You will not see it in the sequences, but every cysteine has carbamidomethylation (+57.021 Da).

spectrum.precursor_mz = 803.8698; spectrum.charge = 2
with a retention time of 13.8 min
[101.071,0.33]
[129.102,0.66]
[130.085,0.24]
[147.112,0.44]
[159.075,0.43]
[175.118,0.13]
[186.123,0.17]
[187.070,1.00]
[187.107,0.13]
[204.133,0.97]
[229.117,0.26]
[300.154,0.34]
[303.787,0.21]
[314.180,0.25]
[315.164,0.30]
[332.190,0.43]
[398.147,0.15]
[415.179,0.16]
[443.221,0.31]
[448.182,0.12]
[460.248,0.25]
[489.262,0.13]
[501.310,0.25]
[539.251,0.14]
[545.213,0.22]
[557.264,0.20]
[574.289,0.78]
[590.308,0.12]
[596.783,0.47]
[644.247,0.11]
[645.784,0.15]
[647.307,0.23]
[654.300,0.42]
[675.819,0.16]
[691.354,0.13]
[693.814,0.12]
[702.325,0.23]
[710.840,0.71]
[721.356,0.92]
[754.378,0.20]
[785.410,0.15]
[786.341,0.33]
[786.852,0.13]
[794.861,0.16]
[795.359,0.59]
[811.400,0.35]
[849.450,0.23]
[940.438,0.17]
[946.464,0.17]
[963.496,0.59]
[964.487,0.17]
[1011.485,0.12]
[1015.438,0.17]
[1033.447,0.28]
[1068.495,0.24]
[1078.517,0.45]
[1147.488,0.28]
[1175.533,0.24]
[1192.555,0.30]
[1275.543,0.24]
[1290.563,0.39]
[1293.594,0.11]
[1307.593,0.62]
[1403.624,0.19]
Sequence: GEIDNDNKFNQQGK, 0.99
PTMs: none; Molecular formula: C66H103N21O26; Calculated mass: 1605.7383 Da; Mass error: -8.3 ppm; Intensity explained: 79%; Measured neutral mass: 1605.725 Da; Residues whose order the peaks leave open: G1-E2
Fragment assignments: [(101.071, "Q immonium"), (129.102, "y1-H2O"), (130.085, "y1-NH3"), (147.112, "y1"), (159.075, "a2"), (186.123, "y2-H2O"), (187.070, "b2"), (187.107, "y2-NH3"), (204.133, "y2"), (229.117, "internal-ID"), (300.154, "b3"), (314.180, "y3-H2O"), (315.164, "y3-NH3"), (332.190, "y3"), (415.179, "b4"), (443.221, "y4-NH3"), (460.248, "y4"), (557.264, "y5-NH3"), (574.289, "y5"), (596.783, "y10²⁺"), (644.247, "b6"), (645.784, "y11-NH3²⁺"), (654.300, "y11²⁺"), (702.325, "y12-NH3²⁺"), (710.840, "y12²⁺"), (721.356, "y6"), (794.861, "precursor-H2O²⁺"), (795.359, "precursor-NH3²⁺"), (849.450, "y7"), (946.464, "y8-NH3"), (963.496, "y8"), (1015.438, "b9-H2O"), (1033.447, "b9"), (1078.517, "y9"), (1147.488, "b10"), (1175.533, "y10-NH3"), (1192.555, "y10"), (1275.543, "b11"), (1290.563, "y11-NH3"), (1307.593, "y11"), (1403.624, "b12")]

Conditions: The sample is from Actinia fragacea. Experimental condition: extract: SDT buffer protein extract, trypsin digest. Proteolysis: trypsin. These are HCD spectra acquired on Q Exactive HF.